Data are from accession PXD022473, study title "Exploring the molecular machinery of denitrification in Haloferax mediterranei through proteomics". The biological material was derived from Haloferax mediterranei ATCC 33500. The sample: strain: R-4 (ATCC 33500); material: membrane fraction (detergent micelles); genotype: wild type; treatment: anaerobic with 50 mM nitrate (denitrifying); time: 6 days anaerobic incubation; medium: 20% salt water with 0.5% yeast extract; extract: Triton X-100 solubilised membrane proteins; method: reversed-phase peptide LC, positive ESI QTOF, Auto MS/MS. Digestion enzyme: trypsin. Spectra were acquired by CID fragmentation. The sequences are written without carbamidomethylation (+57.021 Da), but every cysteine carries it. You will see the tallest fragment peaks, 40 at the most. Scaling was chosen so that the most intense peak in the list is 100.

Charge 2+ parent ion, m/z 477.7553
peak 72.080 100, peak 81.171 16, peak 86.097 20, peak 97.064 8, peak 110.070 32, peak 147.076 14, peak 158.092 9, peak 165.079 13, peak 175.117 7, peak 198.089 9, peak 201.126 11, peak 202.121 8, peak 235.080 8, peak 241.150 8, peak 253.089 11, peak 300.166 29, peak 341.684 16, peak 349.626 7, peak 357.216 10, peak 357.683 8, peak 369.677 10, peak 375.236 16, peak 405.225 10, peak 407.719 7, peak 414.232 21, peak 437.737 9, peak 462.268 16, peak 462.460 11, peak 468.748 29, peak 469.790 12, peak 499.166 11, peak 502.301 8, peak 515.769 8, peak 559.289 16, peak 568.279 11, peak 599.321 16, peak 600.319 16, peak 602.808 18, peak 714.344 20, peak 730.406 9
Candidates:
- (+27.99)-LVDHSLSR (prob. 0.85)
- another sequence or form (prob. 0.15)
Chemical formula: C40H67N13O14
Calculated mass: 953.4930 Da
Precursor mass error: +3.1 ppm
Matched intensity: 51%
Backbone bonds with an ion: 5 of 7
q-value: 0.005
Species: Haloferax mediterranei
Fragment matches: imm(V) (72.080), imm(H) (110.070), y5++ (300.166), parent-H2O++ (468.748), y6 (714.344), imm(L/I) (86.097), y5 (599.321), y3 (375.236), y4 (462.268), y3-H2O (357.216), y1-NH3 (158.092), y6++ (357.683), b2 (241.150), y1 (175.117)